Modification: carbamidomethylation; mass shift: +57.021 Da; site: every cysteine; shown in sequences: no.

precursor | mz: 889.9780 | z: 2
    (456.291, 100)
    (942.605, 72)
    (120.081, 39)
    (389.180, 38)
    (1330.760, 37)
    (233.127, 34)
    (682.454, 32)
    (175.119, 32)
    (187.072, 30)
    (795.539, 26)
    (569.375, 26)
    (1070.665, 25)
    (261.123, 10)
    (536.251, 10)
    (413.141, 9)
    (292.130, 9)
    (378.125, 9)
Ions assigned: y(1) +R at 175.119; y(4) +PLA at 456.291; y(5) +I at 569.375; y(6) +L at 682.454; y(7) +L at 795.539; y(8) +F at 942.605; y(9) +Q at 1070.665; y(11) +PY at 1330.760; b(2) +AD at 187.072; internal PY-CO at 233.127; internal PY at 261.123; internal YQ at 292.130; internal DFD at 378.125; internal PYQ at 389.180; internal PYQF at 536.251; imm(F) at 120.081
Possible sequences:
- ADFDPYQFLLIPLAR [99%]
Modified residues: none
Molecular formula: C86H127N19O22
Theoretical neutral mass: 1777.9403 Da
Error: +0.6 ppm
Intensity explained: 98%
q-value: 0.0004
Order not shown by the fragments: A1-D2, F3-D4, P5-Y6, P12-A14

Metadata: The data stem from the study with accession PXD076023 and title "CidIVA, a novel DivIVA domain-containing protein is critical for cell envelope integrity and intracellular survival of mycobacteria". The study examines the function of DivIVA-domain proteins of Mycobacterium smegmatis, here the interaction partners of Msm5083 in lipid biogenesis. Anti-FLAG immunoprecipitates from a strain expressing 3XFLAG-tagged Msm5083 and from a control strain carrying the empty 3XFLAG vector, both grown 12 h, were compared in four biological replicates each. FLAG immunoprecipitation from cell lysates; reduction with TCEP, alkylation with iodoacetamide, trypsin digestion 16 h at 37 °C, C18 cleanup; LC-MS/MS on Orbitrap, Proteome Discoverer results. Sample details: organism: Mycobacterium smegmatis; material: cell lysate immunoprecipitate; treatment: anti-FLAG pull-down; time: 12 h growth. The digesting enzyme was trypsin. Acquisition: HCD on orbitrap.